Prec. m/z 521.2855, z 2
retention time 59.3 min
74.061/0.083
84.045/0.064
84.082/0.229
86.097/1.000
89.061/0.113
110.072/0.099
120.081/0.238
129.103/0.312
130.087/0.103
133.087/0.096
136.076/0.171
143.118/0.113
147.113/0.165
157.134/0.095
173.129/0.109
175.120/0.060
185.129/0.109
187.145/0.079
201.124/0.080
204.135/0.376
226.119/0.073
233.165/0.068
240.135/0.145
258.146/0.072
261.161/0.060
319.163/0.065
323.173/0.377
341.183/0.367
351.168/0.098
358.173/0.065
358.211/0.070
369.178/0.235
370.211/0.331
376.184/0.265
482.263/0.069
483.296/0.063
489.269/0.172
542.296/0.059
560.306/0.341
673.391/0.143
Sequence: (-17.03)-QGTVIALGDGK
Reliability: very high
Molecular formula: C45H76N12O16 | Calculated monoisotopic mass: 1040.5502 Da | Precursor error: +6.0 ppm | Protein: Co-chaperonin GroES (cpn10, Q1PZK3) | Protein's organism: Kuenenia stuttgartiensis
What each peak is:
- immonium L/I, 86.097
- y2, 204.135
- a4, 341.183
- y6, 560.306
- y1-H2O, 129.103
- y4, 376.184
- b4, 369.178
- immonium K-NH3, 84.082
- y5, 489.269
- y1, 147.113
- int(GTV-H2O), 240.135
- y7, 673.391
- int(IA), 185.129
- int(TV-CO), 173.129
- y1-NH3, 130.087
- b4-H2O, 351.168
- int(IA-CO), 157.134
- immonium T, 74.061
- int(TV), 201.124
- int(GTV), 258.146
- b5, 482.263
- y3, 319.163
- y4-H2O, 358.173
- a1, 84.045
- y6-H2O, 542.296

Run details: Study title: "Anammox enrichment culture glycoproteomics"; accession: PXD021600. Species listed for the study: Candidatus Kuenenia stuttgartensis and Candidatus Brocadia sapporoensis. Sample details: material: enrichment culture biomass. Digestion was done with trypsin. Fragment spectra were generated by HCD and measured on Q Exactive.